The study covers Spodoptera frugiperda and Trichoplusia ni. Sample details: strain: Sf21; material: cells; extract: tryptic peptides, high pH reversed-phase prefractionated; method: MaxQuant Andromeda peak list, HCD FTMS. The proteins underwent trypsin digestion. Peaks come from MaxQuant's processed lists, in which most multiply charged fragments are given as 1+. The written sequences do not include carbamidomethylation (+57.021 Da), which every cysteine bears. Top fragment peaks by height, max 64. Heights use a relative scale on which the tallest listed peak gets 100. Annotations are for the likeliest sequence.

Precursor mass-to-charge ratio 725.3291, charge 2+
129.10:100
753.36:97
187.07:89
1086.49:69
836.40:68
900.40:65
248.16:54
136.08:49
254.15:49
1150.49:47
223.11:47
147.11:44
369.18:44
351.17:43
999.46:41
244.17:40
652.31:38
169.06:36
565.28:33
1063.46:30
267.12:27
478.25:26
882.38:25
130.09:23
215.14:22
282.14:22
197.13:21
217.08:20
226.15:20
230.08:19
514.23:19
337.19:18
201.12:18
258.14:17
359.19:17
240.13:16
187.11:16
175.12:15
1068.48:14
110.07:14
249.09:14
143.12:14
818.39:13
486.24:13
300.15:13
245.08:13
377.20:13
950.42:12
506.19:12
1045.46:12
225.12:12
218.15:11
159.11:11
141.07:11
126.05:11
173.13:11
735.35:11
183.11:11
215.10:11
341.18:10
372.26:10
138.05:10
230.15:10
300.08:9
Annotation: 129.10 -> y1-H2O+; 130.09 -> y1-NH3+; 136.08 -> immonium Y; 147.11 -> y1+; 169.06 -> b2-H2O+; 173.13 -> int(IS-CO); 183.11 -> int(IS-H2O); 187.07 -> b2+; 201.12 -> int(IS); 230.15 -> y2-H2O+; 240.13 -> int(GIS-H2O); 248.16 -> y2+; 249.09 -> int(M[+15.9949]T); 258.14 -> int(GIS); 282.14 -> b3-H2O+; 300.15 -> b3+; 359.19 -> y3-H2O+; 369.18 -> b4-H2O+; 377.20 -> y3+; 478.25 -> y4+; 565.28 -> y5+; 652.31 -> y6+; 735.35 -> y7-H2O+; 753.36 -> y7+; 836.40 -> y8-CH4SO+; 882.38 -> y8-H2O+; 900.40 -> y8+; 999.46 -> y9-CH4SO+; 1045.46 -> y9-H2O+; 1063.46 -> y9+; 1086.49 -> y10-CH4SO+; 1150.49 -> y10+
What it could be: {"EGISYM[+15.9949]TSSTETK": "strong, 90%"}
Elemental formula: C59H96N14O26S | Precursor mass error: +6.6 ppm | Matched intensity: 66% | Backbone bonds with an ion: 11 of 12 | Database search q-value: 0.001 | Precursor neutral mass: 1448.644 Da | Order not fixed by the main ion series: E1-G2